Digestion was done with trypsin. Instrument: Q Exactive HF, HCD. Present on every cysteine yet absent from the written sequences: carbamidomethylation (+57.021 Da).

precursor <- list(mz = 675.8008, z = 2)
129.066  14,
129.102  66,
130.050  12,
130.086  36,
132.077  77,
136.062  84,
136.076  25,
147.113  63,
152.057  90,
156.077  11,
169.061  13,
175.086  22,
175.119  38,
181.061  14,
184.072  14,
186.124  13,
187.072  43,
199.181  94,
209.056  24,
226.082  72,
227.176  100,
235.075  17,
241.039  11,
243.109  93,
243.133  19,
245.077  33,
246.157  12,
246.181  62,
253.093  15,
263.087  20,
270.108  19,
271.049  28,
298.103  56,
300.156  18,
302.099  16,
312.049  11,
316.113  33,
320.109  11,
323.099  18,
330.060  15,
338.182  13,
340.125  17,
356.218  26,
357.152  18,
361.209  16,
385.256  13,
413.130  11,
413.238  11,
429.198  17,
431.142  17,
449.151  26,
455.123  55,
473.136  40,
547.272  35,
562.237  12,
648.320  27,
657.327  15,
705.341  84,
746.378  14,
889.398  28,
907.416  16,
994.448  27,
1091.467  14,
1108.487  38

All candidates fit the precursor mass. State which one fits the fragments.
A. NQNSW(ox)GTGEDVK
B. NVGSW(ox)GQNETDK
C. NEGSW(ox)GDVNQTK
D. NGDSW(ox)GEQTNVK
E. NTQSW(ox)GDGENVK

The answer is NQNSW(ox)GTGEDVK, option A.

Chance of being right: 90%
Peak annotations: y1 +K 147.113, y2 +V 246.181, y3 +D 361.209, y5 +GE 547.272, y6 +T 648.320, y7 +G 705.341, y8 +W(ox) 907.416, y9 +S 994.448, y10 +N 1108.487, b2 +NQ 243.109, b3 +N 357.152, y1-H2O 129.102, y1-NH3 130.086, y8-H2O 889.398, y10-NH3 1091.467, b2-NH3 226.082, b3-NH3 340.125, int GED 302.099